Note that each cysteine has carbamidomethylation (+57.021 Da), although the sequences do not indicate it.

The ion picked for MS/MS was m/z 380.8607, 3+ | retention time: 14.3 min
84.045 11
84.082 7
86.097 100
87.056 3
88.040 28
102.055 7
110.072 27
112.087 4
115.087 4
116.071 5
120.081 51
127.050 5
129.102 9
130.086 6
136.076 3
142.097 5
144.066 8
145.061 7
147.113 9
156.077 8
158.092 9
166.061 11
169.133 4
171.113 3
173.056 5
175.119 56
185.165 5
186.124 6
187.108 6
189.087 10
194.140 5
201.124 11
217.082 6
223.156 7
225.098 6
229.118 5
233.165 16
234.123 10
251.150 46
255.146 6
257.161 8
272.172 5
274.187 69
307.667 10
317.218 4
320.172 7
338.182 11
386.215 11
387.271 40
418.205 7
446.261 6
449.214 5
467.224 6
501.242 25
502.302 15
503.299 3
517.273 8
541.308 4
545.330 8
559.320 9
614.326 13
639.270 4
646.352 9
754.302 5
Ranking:
  LHSEN[Deamidated]GDLVR	almost certain, 99%
Modifications: deamidation on N5
Formula: C47H77N15O18
Mass error: +2.8 ppm
Share of listed intensity explained: 64%
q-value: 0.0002
Annotation: 84.045 [E-H2O immonium], 86.097 [L/I immonium], 88.040 [D immonium], 102.055 [E immonium], 110.072 [H immonium], 112.087 [R-NH3 immonium], 145.061 [N[Deamidated]G-CO internal], 158.092 [y(1)-NH3], 173.056 [N[Deamidated]G internal], 175.119 [y(1)], 189.087 [SE-CO internal], 194.140 [y(3)++], 201.124 [DL-CO internal], 217.082 [SE internal], 223.156 [a(2)], 225.098 [HS internal], 229.118 [DL internal], 251.150 [b(2)], 257.161 [y(2)-NH3], 274.187 [y(2)], 320.172 [b(3)-H2O], 338.182 [b(3)], 387.271 [y(3)], 449.214 [b(4)-H2O], 467.224 [b(4)], 502.302 [y(4)], 541.308 [y(5)-H2O], 559.320 [y(5)], 639.270 [b(6)], 754.302 [b(7)]

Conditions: enzyme=trypsin. Spectra were acquired by HCD fragmentation.